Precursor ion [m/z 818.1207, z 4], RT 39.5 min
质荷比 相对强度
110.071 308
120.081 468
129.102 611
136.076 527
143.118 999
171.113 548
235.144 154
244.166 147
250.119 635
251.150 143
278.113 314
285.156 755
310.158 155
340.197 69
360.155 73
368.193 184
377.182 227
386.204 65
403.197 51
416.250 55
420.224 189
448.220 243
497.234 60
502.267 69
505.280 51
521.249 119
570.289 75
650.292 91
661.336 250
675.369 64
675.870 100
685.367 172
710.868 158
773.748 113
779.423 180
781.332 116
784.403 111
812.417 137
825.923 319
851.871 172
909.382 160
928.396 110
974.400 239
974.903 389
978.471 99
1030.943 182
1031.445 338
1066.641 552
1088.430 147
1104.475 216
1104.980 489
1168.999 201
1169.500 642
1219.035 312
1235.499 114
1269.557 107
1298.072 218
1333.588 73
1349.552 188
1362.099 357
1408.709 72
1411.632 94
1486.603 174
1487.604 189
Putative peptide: AVNYVGAGTVEFIMDSKHN(deam)FC(cam)FMEMNTR [possible]
Observed mass: 3268.454 Da
Assigned peaks: 110.071 -> immonium H, 120.081 -> immonium F, 136.076 -> immonium Y, 143.118 -> a2, 171.113 -> b2, 250.119 -> NY-CO internal, 278.113 -> NY internal, 285.156 -> b3, 377.182 -> VNY internal, 420.224 -> a4, 448.220 -> b4, 521.249 -> y4, 650.292 -> y5, 781.332 -> y6, 851.871 -> y13++, 909.382 -> y14++, 928.396 -> y7, 974.903 -> y15++, 1031.445 -> y16++, 1088.430 -> y8, 1104.980 -> y17++, 1169.500 -> y18++, 1219.035 -> y19++, 1235.499 -> y9, 1269.557 -> y20++, 1298.072 -> y21++, 1333.588 -> y22++, 1362.099 -> y23++, 1411.632 -> y24++, 1487.604 -> y11

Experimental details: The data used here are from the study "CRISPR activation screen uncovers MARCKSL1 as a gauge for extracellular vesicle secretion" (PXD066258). Sampled organism(s): Homo sapiens. TurboID streptavidin pull-down gel bands; reduction, alkylation, in-gel trypsin digestion. Cleavage enzyme: trypsin. Frag. method: HCD.